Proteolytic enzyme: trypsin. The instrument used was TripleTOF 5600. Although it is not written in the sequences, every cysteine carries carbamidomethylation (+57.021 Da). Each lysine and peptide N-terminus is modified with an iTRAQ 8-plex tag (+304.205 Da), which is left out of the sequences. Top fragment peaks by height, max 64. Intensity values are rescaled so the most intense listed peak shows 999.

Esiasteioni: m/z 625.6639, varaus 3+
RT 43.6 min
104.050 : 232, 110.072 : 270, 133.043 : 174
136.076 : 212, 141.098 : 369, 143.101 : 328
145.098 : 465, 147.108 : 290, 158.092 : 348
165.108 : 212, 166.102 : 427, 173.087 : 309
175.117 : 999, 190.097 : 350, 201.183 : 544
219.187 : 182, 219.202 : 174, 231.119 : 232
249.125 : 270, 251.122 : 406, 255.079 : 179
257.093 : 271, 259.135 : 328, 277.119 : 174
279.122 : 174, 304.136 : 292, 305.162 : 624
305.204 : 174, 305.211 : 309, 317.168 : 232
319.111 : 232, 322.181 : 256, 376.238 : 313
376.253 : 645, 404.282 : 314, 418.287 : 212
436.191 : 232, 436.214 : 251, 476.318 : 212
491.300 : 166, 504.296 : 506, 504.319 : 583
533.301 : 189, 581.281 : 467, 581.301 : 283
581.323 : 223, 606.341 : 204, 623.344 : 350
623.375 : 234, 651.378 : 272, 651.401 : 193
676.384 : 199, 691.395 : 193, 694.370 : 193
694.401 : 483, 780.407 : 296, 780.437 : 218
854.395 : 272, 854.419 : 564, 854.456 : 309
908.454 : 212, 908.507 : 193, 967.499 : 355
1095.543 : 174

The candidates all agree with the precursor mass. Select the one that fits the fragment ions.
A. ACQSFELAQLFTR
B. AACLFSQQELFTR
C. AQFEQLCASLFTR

C - AQFEQLCASLFTR.

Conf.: very high, 99%
Fragment ions: 175.117 y1 | 376.253 b1 | 854.419 y7 | 694.401 y6 | 967.499 y8 | 623.344 y5 | 158.092 y1-NH3 | 305.211 tag ion | 780.407 b4 | 651.378 b3 | 623.375 a3 | 476.318 a2 | 676.384 y6-H2O | 1095.543 y9 | 133.043 immonium C(cam)